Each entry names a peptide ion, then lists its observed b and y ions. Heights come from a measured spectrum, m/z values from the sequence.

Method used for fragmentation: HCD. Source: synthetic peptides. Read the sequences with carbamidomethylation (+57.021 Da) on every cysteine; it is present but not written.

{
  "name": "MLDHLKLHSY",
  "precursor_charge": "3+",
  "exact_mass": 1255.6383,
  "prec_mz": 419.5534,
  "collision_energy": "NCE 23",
  "peaks": {"182.081": [7, "y1+"], "245.132": [4, "b2+"], "269.113": [7, "y2+"], "360.159": [1, "b3+"], "380.721": [2, "y6++"], "406.172": [1, "y3+"], "449.251": [10, "y7++"], "494.773": [6, "b8++"], "497.218": [1, "b4+"], "506.764": [39, "y8++"], "519.256": [2, "y4+"], "538.289": [4, "b9++"], "563.306": [100, "y9++"], "647.351": [3, "y5+"], "760.435": [3, "y6+"]}
}

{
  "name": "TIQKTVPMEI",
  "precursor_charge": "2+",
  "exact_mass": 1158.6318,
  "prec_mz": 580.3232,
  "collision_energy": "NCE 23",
  "peaks": {"132.102": [36, "y1+"], "215.139": [65, "b2+"], "261.145": [23, "y2+"], "343.198": [14, "b3+"], "384.734": [16, "b7++"], "392.185": [6, "y3+"], "450.255": [12, "b8++"], "471.293": [5, "b4+"], "473.257": [10, "y8++"], "489.238": [100, "y4+"], "514.776": [27, "b9++"], "529.799": [5, "y9++"], "572.340": [7, "b5+"], "588.306": [6, "y5+"], "671.409": [75, "b6+"], "689.354": [3, "y6+"], "768.461": [5, "b7+"], "817.449": [18, "y7+"], "899.502": [49, "b8+"], "945.507": [88, "y8+"], "1028.544": [46, "b9+"]}
}

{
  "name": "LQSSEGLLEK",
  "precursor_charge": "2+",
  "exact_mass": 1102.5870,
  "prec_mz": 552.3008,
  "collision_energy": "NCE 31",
  "peaks": {"147.113": [12, "y1+"], "242.150": [41, "b2+"], "276.155": [8, "y2+"], "329.182": [6, "b3+"], "389.239": [9, "y3+"], "495.759": [3, "y9++"], "559.345": [14, "y5+"], "688.388": [7, "y6+"], "715.362": [2, "b7+"], "775.420": [15, "y7+"], "862.452": [100, "y8+"], "990.510": [6, "y9+"]}
}

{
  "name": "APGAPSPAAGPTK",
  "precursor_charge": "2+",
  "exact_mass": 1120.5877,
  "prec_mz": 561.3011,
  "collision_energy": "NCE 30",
  "peaks": {"147.113": [7, "y1+"], "169.097": [14, "b2+"], "226.119": [48, "b3+"], "297.156": [50, "b4+"], "321.184": [2, "y7++"], "345.213": [2, "y3+"], "402.235": [5, "y4+"], "413.227": [14, "y9++"], "448.745": [3, "y10++"], "473.272": [4, "y5+"], "481.241": [3, "b6+"], "525.783": [56, "y12++"], "641.362": [15, "y7+"], "728.394": [5, "y8+"], "777.389": [2, "b10+"], "825.446": [100, "y9+"], "896.484": [5, "y10+"], "953.505": [25, "y11+"]}
}

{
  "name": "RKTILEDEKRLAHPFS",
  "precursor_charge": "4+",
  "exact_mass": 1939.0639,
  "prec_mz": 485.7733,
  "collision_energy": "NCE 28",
  "peaks": {"106.050": [16, "y1+"], "250.171": [2, "b4++"], "253.118": [5, "y2+"], "285.203": [2, "b2+"], "306.713": [1, "b5++"], "329.182": [1, "b8+++"], "350.171": [16, "y3+"], "386.251": [1, "b3+"], "428.748": [3, "b7++"], "478.277": [4, "y8++"], "485.288": [100, "b12+++"], "493.269": [2, "b8++"], "499.335": [3, "b4+"], "530.974": [59, "b13+++"], "542.799": [1, "y9++"], "557.317": [13, "b9++"], "563.325": [3, "b14+++"], "595.328": [2, "y15+++"], "600.312": [2, "y10++"], "612.348": [9, "b15+++"], "664.833": [9, "y11++"], "721.375": [6, "y12++"], "795.957": [1, "b13++"], "1113.626": [1, "b9+"]}
}

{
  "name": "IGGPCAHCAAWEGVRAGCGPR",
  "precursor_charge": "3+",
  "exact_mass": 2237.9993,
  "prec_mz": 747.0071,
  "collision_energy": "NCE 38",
  "peaks": {"171.113": [11, "b2+"], "175.119": [39, "y1+"], "228.134": [12, "b3+"], "272.172": [10, "y2+"], "465.240": [47, "y9++"], "546.245": [4, "y5+"], "617.282": [20, "y6+"], "622.801": [6, "y11++"], "658.320": [12, "y12++"], "693.314": [3, "b7+"], "693.838": [38, "y13++"], "773.854": [100, "y14++"], "842.383": [90, "y15++"], "877.902": [61, "y16++"], "957.917": [28, "y17++"], "1006.443": [4, "y18++"], "1063.465": [11, "y20++"]}
}

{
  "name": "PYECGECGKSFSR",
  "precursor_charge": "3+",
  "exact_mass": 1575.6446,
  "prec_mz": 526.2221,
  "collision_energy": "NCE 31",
  "peaks": {"175.119": [14, "y1+"], "261.123": [25, "b2+"], "262.151": [7, "y2+"], "341.188": [3, "y6++"], "390.166": [10, "b3+"], "409.219": [9, "y3+"], "421.203": [24, "y7++"], "485.724": [4, "y8++"], "496.251": [57, "y4+"], "514.235": [24, "y9++"], "594.250": [81, "y10++"], "607.218": [4, "b5+"], "624.346": [11, "y5+"], "658.772": [82, "y11++"], "681.368": [26, "y6+"], "736.261": [9, "b6+"], "740.303": [100, "y12++"], "841.398": [25, "y7+"], "970.441": [7, "y8+"], "1027.463": [26, "y9+"], "1187.493": [13, "y10+"]}
}

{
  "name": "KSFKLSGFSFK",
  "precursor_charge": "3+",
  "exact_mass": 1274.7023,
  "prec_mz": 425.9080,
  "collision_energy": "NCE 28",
  "peaks": {"147.113": [24, "y1+"], "216.134": [2, "b2+"], "246.152": [1, "b4++"], "264.644": [2, "y4++"], "294.181": [29, "y2+"], "302.694": [4, "b5++"], "336.671": [4, "y6++"], "363.203": [12, "b3+"], "381.213": [24, "y3+"], "393.213": [2, "y7++"], "457.261": [32, "y8++"], "491.298": [17, "b4+"], "491.771": [2, "b9++"], "528.282": [12, "y4+"], "530.795": [13, "y9++"], "565.306": [11, "b10++"], "574.311": [82, "y10++"], "585.303": [38, "y5+"], "604.382": [2, "b5+"], "672.335": [100, "y6+"], "691.414": [1, "b6+"], "748.435": [1, "b7+"], "785.419": [56, "y7+"], "895.504": [4, "b8+"], "913.514": [19, "y8+"], "982.536": [5, "b9+"]}
}

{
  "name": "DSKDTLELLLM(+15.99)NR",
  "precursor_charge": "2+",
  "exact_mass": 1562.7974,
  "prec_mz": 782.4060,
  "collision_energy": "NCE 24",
  "peaks": {"175.119": [9, "y1+"], "289.162": [14, "y2+"], "331.161": [11, "b3+"], "436.197": [33, "y3+"], "446.188": [42, "b4+"], "547.236": [26, "b5+"], "549.281": [56, "y4+"], "660.320": [32, "b6+"], "662.365": [54, "y5+"], "681.376": [54, "y11++"], "724.893": [100, "y12++"], "775.449": [63, "y6+"], "789.362": [25, "b7+"], "902.447": [26, "b8+"], "904.492": [68, "y7+"], "1015.531": [25, "b9+"], "1017.576": [30, "y8+"], "1118.624": [35, "y9+"], "1128.615": [14, "b10+"], "1233.651": [55, "y10+"], "1275.650": [6, "b11+"], "1389.693": [3, "b12+"]}
}

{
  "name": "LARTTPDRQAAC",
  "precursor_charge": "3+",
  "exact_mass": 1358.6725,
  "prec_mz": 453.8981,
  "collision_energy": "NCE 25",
  "peaks": {"179.048": [39, "y1+"], "250.086": [6, "y2+"], "409.185": [3, "y7++"], "456.257": [2, "b8++"], "520.286": [4, "b9++"], "543.325": [5, "b5+"], "555.804": [24, "b10++"], "591.323": [100, "b11++"], "817.362": [4, "y7+"]}
}

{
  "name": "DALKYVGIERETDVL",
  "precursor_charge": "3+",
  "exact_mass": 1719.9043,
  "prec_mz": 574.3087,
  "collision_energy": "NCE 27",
  "peaks": {"132.102": [60, "y1+"], "187.071": [4, "b2+"], "231.170": [4, "y2+"], "300.155": [4, "b3+"], "428.250": [2, "b4+"], "495.269": [2, "b9++"], "565.806": [3, "y10++"], "573.319": [2, "b10++"], "591.314": [4, "b5+"], "637.841": [2, "b11++"], "688.364": [7, "b12++"], "690.382": [4, "b6+"], "732.389": [1, "y6+"], "745.878": [100, "b13++"], "747.404": [4, "b7+"], "767.927": [1, "y13++"], "860.488": [1, "b8+"], "861.431": [2, "y7+"]}
}